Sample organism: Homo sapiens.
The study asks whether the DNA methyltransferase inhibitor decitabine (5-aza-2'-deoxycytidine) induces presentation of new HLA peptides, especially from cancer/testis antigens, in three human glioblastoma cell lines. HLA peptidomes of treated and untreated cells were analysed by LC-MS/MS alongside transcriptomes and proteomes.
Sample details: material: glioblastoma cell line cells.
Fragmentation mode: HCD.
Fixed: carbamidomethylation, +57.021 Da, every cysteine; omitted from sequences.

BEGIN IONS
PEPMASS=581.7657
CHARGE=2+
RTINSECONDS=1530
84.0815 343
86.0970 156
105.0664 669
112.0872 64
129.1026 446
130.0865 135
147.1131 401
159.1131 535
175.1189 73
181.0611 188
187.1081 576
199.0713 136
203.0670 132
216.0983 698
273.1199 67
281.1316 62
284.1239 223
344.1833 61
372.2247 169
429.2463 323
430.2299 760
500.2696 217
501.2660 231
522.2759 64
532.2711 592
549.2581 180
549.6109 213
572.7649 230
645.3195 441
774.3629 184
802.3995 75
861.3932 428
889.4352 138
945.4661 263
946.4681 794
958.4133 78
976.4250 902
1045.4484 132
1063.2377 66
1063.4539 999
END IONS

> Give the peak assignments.
147.1131 = y1, 372.2247 = y3, 429.2463 = y4, 645.3195 = y6, 774.3629 = y7, 861.3932 = y8, 976.4250 = y9, 1063.4539 = y10, 187.1081 = b2, 129.1026 = y1-H2O, 130.0865 = y1-NH3, 958.4133 = y9-H2O, 1045.4484 = y10-H2O, 284.1239 = b3-H2O, 159.1131 = a2, 572.7649 = prec-H2O^2, 203.0670 = int. SD, 84.0815 = K-NH3 immonium

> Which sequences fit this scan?
#1 VSDSESEGPQK (near certain)

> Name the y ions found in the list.
y1, y3, y4, y6, y7, y8, y9 and y10.